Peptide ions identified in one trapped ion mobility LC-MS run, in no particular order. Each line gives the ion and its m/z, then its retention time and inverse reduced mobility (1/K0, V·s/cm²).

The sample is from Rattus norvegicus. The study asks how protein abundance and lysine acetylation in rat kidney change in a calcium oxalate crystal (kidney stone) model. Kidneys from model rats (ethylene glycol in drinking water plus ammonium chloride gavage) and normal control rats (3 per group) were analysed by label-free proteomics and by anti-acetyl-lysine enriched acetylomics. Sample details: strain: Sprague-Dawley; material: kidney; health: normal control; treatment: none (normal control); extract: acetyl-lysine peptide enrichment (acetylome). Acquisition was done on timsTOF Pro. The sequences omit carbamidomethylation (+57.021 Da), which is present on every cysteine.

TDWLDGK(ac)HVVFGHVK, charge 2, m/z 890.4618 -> 1/K0 1.168, RT 39.3 min
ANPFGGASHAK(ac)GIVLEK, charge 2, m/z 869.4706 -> 1/K0 1.152, RT 31.7 min
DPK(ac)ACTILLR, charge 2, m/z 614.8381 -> 1/K0 0.931, RT 35.7 min
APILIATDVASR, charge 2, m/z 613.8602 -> 1/K0 0.969, RT 35.2 min
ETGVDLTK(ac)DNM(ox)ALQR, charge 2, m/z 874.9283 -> 1/K0 1.117, RT 26.3 min
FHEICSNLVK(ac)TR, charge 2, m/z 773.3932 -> 1/K0 1.073, RT 23.3 min
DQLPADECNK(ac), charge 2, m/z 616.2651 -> 1/K0 0.912, RT 16.9 min
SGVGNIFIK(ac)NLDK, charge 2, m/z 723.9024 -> 1/K0 1.010, RT 45.2 min
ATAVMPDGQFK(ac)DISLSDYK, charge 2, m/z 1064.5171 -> 1/K0 1.208, RT 46.0 min
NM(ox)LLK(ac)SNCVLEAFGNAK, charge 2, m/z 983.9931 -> 1/K0 1.220, RT 47.6 min
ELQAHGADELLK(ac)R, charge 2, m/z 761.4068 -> 1/K0 1.072, RT 24.1 min
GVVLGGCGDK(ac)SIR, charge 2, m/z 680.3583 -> 1/K0 0.989, RT 24.9 min
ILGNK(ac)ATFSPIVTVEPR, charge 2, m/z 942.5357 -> 1/K0 1.188, RT 48.1 min
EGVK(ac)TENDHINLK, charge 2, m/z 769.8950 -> 1/K0 1.044, RT 16.9 min
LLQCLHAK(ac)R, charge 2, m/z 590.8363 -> 1/K0 0.962, RT 16.4 min
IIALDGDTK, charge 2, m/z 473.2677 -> 1/K0 0.844, RT 21.2 min
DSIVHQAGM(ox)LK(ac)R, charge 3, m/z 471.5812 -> 1/K0 0.792, RT 20.1 min
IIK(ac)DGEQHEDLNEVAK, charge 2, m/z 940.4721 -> 1/K0 1.173, RT 18.5 min
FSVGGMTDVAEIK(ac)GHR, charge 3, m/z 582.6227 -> 1/K0 0.866, RT 38.0 min
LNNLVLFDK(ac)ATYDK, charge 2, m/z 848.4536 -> 1/K0 1.095, RT 47.9 min
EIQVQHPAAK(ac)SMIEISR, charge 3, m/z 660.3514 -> 1/K0 0.875, RT 31.9 min
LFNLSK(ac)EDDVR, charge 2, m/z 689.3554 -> 1/K0 1.008, RT 35.6 min
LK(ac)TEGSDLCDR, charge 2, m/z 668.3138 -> 1/K0 0.980, RT 14.2 min
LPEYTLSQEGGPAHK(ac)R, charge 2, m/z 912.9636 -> 1/K0 1.159, RT 22.5 min
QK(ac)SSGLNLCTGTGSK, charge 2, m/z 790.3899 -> 1/K0 1.057, RT 19.4 min
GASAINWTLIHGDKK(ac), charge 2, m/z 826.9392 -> 1/K0 1.146, RT 34.3 min
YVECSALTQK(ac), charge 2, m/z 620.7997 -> 1/K0 0.942, RT 25.8 min
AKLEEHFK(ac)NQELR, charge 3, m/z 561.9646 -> 1/K0 0.834, RT 16.3 min
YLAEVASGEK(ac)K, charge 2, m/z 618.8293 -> 1/K0 0.928, RT 18.3 min
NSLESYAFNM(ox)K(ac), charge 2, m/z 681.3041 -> 1/K0 0.979, RT 36.9 min
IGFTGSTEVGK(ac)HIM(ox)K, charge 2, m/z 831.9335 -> 1/K0 1.189, RT 24.2 min